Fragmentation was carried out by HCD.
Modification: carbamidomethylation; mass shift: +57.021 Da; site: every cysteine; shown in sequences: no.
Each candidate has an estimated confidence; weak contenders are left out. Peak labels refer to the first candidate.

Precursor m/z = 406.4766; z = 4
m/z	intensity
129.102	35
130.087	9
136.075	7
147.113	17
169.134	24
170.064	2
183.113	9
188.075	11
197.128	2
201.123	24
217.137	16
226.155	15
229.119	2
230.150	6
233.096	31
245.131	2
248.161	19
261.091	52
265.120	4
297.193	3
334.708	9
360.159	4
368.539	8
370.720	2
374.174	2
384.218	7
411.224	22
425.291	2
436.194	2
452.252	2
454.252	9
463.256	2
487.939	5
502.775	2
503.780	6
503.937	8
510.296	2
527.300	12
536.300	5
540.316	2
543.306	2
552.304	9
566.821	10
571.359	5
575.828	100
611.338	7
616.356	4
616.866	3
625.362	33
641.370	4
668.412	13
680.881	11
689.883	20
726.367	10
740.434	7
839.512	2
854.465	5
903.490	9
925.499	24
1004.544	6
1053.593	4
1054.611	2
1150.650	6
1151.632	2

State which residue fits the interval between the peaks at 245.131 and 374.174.
For a gap of 129.043, the match is glutamate (E), with residue mass 129.043.

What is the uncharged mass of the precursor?
1621.877 Da, calculated as (m/z − 1.00728) × 4.

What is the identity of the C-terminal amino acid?
Lysine (K).

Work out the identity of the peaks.
y1-H2O = 129.102; y1-NH3 = 130.087; imm(Y) = 136.075; y1 = 147.113; int. VP-CO = 169.134; int. TV-H2O = 183.113; int. VP = 197.128; int. TV = 201.123; a2 = 217.137; int. PK = 226.155; int. EV = 229.119; y2-H2O = 230.150; int. ME-CO = 233.096; b2 = 245.131; y2 = 248.161; int. ME = 261.091; int. YT = 265.120; int. PKA = 297.193; int. MEV = 360.159; b3 = 374.174; y10³⁺ = 384.218; y3 = 411.224; int. PKAK = 425.291; y8-H2O²⁺ = 454.252; y8²⁺ = 463.256; y13³⁺ = 503.937; y4 = 510.296; y9²⁺ = 527.300; int. PKAKD = 540.316; y10-H2O²⁺ = 566.821; y10²⁺ = 575.828; y5 = 611.338; y11-H2O²⁺ = 616.356; y11²⁺ = 625.362; y12-H2O²⁺ = 680.881; y12²⁺ = 689.883; y6 = 726.367; y7 = 854.465; y8 = 925.499; y9 = 1053.593; y10 = 1150.650

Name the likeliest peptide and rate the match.
1. IMEVPKAKDTVYTK - 99%

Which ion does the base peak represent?
The peak at m/z 575.828 belongs to y10²⁺, i.e. the last 10 residues (PKAKDTVYTK), charge 2+.

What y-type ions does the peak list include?
y1, y2, y3, y4, y5, y6, y7, y8, y9, y10, y11, y12 and y13.

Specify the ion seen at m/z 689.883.
At m/z 689.883 the ion is y12²⁺, which denotes the last 12 residues (EVPKAKDTVYTK), charge 2+.